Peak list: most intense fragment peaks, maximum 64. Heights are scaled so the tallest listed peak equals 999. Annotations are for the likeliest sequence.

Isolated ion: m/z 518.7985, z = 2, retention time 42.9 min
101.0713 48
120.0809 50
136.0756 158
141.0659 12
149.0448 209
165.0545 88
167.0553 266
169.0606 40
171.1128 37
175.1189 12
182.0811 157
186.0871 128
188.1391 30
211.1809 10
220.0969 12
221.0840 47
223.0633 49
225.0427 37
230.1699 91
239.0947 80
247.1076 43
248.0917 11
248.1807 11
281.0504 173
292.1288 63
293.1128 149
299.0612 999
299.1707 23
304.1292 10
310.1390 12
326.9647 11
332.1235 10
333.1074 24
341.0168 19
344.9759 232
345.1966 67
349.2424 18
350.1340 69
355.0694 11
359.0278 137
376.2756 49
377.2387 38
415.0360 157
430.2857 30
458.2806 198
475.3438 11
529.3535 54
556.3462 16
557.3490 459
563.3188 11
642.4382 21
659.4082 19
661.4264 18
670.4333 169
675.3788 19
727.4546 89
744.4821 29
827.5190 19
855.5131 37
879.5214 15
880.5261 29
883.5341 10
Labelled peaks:
182.0811	y1
310.1390	y2
345.1966	b1
458.2806	b2
557.3490	b3
670.4333	b4
727.4546	b5
855.5131	b6
292.1288	y2-H2O
293.1128	y2-NH3
350.1340	y3-NH3
430.2857	a2
529.3535	a3
642.4382	a4
827.5190	a6
299.1707	internal LGQ
101.0713	immonium Q
136.0756	immonium Y
230.1699	whole tag
Interpretation: (tmt)-DLVLGQY (99%)
Calculated monoisotopic mass: 1035.5804 Da
Bonds covered: 6 of 6
Protein's organism: Oceanidesulfovibrio marinus
Measured neutral mass: 1035.582 Da
Order not shown by the fragments: none

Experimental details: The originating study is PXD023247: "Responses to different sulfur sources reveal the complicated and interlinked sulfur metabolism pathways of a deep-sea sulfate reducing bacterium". The sample derives from Oceanidesulfovibrio marinus. Conditions of this sample: run type: fraction series; strain: CS1; material: cells. Cleaved with trypsin. The fragmentation method was HCD, and the measurements were made on Q Exactive Plus.